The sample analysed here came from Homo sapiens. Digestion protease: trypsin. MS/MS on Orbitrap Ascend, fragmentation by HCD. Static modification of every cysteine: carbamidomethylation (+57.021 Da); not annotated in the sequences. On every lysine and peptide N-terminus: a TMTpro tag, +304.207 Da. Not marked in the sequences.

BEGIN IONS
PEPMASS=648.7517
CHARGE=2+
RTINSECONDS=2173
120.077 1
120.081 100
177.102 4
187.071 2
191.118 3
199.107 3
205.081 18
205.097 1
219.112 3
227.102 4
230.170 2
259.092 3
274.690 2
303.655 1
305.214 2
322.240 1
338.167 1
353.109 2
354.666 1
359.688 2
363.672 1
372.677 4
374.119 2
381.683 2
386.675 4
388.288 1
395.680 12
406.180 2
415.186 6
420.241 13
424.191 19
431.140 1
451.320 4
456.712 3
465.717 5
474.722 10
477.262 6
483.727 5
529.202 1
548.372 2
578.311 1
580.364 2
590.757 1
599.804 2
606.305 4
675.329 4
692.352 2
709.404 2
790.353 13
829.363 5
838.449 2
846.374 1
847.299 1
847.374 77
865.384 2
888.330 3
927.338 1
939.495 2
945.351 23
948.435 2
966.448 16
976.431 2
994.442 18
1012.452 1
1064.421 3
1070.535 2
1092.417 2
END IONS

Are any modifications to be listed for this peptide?
Yes, it bears phosphorylation on S4.

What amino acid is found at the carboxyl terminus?
That is aspartate (D).

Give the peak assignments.
y2 205.08
b1 420.24
b2 477.26
b3 606.31
b5 888.33
b6 945.35
b7 1092.42
y2-H2O 187.07
b4-H3PO4 675.33
b5-H3PO4 790.35
b6-H3PO4 847.37
b6-H2O 927.34
b7-H3PO4 994.44
a3 578.31
a7 1064.42
GF-CO internal 177.10
FA-CO internal 191.12
GF internal 205.10
FA internal 219.11
Imm-F 120.08
tag ion 305.21

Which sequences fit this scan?
DGES[Phospho]DGFAD, probability 0.99

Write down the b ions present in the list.
b1, b2, b3, b5, b6 and b7.

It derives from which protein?
Nestin (NES, P48681), residues 1406 to 1414.

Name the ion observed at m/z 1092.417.
The ion b7 accounts for m/z 1092.417: the first 7 residues (DGESDGF), charge 1+.

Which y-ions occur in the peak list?
y2.